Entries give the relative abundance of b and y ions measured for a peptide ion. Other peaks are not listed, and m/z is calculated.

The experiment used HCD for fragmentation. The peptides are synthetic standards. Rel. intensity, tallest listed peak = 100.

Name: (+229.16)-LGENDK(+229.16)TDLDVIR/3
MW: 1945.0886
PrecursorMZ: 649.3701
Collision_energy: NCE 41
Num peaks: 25
175.119 90 y1
288.203 12 y2
343.254 22 b1
387.271 100 y3
400.276 11 b2
502.298 8 y4
529.318 19 b3
558.327 11 b6++
594.861 26 y8++
608.851 4 b7++
615.382 66 y5
643.361 11 b4
652.375 2 y9++
666.364 50 b8++
709.396 5 y10++
722.906 5 b9++
730.409 8 y6
758.388 39 b5
773.917 2 y11++
780.419 89 b10++
802.428 25 y12++
829.954 4 b11++
831.457 9 y7
886.496 10 b12++
1559.832 2 b10

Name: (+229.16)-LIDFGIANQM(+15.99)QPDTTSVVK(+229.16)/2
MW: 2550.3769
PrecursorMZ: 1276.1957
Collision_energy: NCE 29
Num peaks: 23
343.254 25 b1
376.276 75 y1
456.338 33 b2
475.344 42 y2
571.365 100 b3
574.413 17 y3
661.445 25 y4
718.434 25 b4
762.492 17 y5
775.455 33 b5
863.540 50 y6
888.539 58 b6
959.576 33 b7
1073.619 25 b8
1075.620 92 y8
1201.678 33 b9
1203.678 17 y9
1348.713 8 b10
1350.714 17 y10
1476.772 25 b11
1478.772 8 y11
1592.815 8 y12
1663.852 17 y13

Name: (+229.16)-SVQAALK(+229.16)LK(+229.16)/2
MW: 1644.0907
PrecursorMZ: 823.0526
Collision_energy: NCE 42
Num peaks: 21
317.202 100 b1
376.276 66 y1
416.271 50 b2
480.355 4 y4++
489.360 36 y2
515.873 5 y5++
544.329 73 b3
551.392 3 y6++
578.876 16 b7++
615.366 58 b4
664.955 4 y8++
686.403 66 b5
799.488 29 b6
846.618 30 y3
959.702 18 y4
1030.739 16 y5
1101.776 16 y6
1156.745 16 b7
1229.835 9 y7
1269.829 5 b8
1328.903 6 y8

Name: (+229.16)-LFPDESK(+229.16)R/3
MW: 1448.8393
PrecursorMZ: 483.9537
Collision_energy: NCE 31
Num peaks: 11
175.119 7 y1
310.208 13 y3++
343.254 9 b1
374.729 100 y4++
480.769 5 y6++
490.323 16 b2
554.303 8 y7++
638.371 9 b7++
702.402 44 b4
831.445 5 b5
960.531 2 y6